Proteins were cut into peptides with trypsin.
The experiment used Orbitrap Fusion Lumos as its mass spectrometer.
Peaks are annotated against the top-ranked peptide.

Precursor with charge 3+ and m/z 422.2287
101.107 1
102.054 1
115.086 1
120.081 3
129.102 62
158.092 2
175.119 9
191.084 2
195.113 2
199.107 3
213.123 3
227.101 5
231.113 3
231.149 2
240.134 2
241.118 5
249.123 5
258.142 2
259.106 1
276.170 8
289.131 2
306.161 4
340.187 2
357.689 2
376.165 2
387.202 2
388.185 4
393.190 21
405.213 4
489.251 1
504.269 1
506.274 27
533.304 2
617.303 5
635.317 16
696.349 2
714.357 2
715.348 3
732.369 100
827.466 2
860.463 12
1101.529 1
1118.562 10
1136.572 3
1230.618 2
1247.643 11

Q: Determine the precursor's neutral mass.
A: 1263.664 Da, where the mass equals 3 times (m/z − 1.00728).

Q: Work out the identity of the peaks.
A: 175.119 (y1 +R) | 306.161 (y2 +M) | 393.190 (y3 +S) | 506.274 (y4 +I) | 635.317 (y5 +E) | 732.369 (y6 +P) | 860.463 (y7 +K) | 504.269 (y8 2+ +F) | 1136.572 (y9 +E) | 258.142 (b2 +KE) | 405.213 (b3 +F) | 533.304 (b4 +K) | 158.092 (y1-NH3) | 289.131 (y2-NH3) | 376.165 (y3-NH3) | 489.251 (y4-NH3) | 617.303 (y5-H2O) | 714.357 (y6-H2O) | 715.348 (y6-NH3) | 1118.562 (y9-H2O) | 240.134 (b2-H2O) | 241.118 (b2-NH3) | 387.202 (b3-H2O) | 388.185 (b3-NH3) | 101.107 (a1) | 199.107 (int(PE-CO)) | 227.101 (int(PE)) | 276.170 (int(FK)) | 340.187 (int(PEI)) | 102.054 (Imm-E) | 120.081 (Imm-F)

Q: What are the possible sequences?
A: KEFKPEISMR, probability 99%